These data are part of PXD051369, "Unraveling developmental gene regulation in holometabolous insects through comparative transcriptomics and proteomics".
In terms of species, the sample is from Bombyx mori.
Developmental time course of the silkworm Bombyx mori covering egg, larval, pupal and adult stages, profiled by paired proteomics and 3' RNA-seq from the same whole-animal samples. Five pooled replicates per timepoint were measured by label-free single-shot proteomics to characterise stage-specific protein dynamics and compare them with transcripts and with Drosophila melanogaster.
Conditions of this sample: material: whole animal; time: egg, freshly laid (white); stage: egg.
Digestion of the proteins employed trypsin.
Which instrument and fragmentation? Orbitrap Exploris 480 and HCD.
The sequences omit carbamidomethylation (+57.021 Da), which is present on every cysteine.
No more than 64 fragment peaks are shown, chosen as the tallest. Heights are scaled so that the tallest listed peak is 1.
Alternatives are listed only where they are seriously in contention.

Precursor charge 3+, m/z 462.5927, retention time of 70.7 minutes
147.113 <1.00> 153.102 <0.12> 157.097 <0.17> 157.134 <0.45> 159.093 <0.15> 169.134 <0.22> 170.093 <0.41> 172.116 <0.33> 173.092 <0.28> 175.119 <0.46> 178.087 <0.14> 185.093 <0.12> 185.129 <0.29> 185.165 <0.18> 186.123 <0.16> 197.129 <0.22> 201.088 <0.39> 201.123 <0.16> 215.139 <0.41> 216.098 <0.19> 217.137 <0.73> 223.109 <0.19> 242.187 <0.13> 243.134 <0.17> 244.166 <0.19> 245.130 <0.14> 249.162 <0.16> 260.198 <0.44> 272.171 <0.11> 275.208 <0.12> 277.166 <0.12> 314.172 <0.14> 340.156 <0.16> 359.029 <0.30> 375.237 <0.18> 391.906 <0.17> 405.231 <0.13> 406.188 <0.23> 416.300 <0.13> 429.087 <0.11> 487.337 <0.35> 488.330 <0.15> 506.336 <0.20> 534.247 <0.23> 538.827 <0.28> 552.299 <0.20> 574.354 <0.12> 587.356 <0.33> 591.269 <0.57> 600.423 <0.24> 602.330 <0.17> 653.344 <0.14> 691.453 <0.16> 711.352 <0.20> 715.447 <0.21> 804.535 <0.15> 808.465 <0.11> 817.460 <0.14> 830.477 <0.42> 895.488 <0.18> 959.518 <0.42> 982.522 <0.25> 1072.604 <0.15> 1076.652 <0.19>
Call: IAELEDDLALRK 99%
Modified residues: none | Calculated mass: 1384.7562 Da | Precursor error: +0.1 ppm | Explained intensity: 25% | Cleavages seen: 9 of 11 | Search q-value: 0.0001 | Stretches of unproven order: I1-A2, L10-R11
Peak labels:
147.113: y1
157.134: a2
185.129: b2
314.172: b3
416.300: y3
487.337: y4
600.423: y5
715.447: y6
830.477: y7
959.518: y8
1072.604: y9